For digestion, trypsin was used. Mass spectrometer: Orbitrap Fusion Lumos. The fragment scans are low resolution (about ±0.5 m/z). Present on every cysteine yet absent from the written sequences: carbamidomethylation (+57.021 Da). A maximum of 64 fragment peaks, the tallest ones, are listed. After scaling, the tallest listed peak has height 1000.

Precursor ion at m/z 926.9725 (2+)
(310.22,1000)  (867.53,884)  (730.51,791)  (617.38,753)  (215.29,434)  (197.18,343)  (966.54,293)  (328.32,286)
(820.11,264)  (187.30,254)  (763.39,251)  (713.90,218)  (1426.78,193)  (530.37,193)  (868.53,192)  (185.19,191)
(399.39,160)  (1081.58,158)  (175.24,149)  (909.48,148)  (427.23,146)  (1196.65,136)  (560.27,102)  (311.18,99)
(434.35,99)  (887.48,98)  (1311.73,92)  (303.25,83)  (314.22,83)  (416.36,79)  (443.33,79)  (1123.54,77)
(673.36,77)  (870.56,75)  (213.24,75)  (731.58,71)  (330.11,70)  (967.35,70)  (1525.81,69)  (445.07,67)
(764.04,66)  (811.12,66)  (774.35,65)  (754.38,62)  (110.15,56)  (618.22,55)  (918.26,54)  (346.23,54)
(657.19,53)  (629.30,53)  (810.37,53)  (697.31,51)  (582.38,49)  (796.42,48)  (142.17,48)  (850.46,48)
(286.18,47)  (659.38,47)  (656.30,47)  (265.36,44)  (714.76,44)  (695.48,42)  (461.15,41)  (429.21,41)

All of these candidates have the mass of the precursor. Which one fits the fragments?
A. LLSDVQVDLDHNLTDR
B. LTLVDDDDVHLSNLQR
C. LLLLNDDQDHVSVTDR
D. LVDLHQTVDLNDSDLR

B.

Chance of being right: 99%
Marked peaks: 110.15 [Imm-H], 175.24 [y1], 187.30 [a2], 197.18 [b2-H2O], 215.29 [b2], 286.18 [y2-NH3], 303.25 [y2], 310.22 [b3-H2O], 328.32 [b3], 399.39 [a4], 416.36 [y3], 427.23 [b4], 530.37 [y4], 617.38 [y5], 618.22 [y5 M+1], 629.30 [a6], 656.30 [y11++], 713.90 [y12++], 730.51 [y6], 731.58 [y6 M+1], 754.38 [b7-H2O], 763.39 [y13++], 820.11 [y14++], 850.46 [y7-NH3], 867.53 [y7], 868.53 [y7 M+1], 887.48 [b8], 918.26 [precursor-H2O++], 966.54 [y8], 967.35 [y8 M+1], 1081.58 [y9], 1123.54 [b10], 1196.65 [y10], 1311.73 [y11], 1426.78 [y12], 1525.81 [y13]